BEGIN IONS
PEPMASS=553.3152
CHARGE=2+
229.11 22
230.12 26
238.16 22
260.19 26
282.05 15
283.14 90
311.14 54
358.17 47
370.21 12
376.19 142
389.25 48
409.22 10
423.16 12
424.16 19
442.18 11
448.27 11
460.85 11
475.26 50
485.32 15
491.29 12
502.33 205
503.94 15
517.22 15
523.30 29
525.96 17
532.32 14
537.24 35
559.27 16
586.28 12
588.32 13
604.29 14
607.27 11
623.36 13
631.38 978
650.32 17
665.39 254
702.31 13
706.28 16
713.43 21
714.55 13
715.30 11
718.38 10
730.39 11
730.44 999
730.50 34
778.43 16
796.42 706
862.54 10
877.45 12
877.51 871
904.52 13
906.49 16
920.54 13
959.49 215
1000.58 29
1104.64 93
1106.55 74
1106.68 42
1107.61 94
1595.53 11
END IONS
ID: DLFVELK(hib)R, probability 90%
Molecular formula: C51H84N12O15
Mass error: -1.9 ppm
Backbone bonds with an ion: 5 of 7
Source protein: Glypican-4 (Gpc4, P51655)
Protein's organism: Mus musculus
Measured neutral mass: 1104.616 Da
Labelled peaks: 730.44 = y5 | 631.38 = y4 | 877.51 = y6 | 502.33 = y3 | 376.19 = b3 | 389.25 = y2 | 358.17 = b3-H2O | 229.11 = b2 | 604.29 = b5 | 586.28 = b5-H2O

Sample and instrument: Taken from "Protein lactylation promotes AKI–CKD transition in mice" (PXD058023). Species sampled: Mus musculus. Proteins were proteolysed with trypsin. The experiment used timsTOF Pro as its mass spectrometer. Fragment m/z values are singly charged equivalents where a charge could be assigned, and as recorded otherwise.